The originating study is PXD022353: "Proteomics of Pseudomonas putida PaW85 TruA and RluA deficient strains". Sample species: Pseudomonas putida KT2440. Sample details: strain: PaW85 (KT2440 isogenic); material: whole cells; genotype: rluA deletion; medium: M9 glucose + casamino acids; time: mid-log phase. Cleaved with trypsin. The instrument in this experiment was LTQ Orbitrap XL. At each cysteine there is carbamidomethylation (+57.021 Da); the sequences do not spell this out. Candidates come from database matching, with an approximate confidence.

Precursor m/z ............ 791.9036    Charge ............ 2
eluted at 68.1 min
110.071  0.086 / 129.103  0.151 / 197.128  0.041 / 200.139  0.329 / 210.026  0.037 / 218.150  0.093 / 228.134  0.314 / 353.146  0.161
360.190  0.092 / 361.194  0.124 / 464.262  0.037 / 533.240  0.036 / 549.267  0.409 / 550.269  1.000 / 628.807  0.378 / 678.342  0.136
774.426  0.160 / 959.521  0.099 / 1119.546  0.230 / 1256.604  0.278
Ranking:
1. NIVHCGEVGTGQIAK (90%)
PTMs: only the fixed ones | Elemental formula: C66H111N21O22S | Mass error: -0.4 ppm | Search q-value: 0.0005 | Protein: 3-hydroxyisobutyrate dehydrogenase (mmsB, Q88E02) | Organism: Pseudomonas putida | Stretches of unproven order: N1-I2, G6-I13, A14-K15
Identified fragments: y12++ 628.807; a2 200.139; b2 228.134; y12 1256.604; y11 1119.546; y1-H2O 129.103; y13++ 678.342; y10 959.521; y2 218.150; imm H 110.071; b4 464.262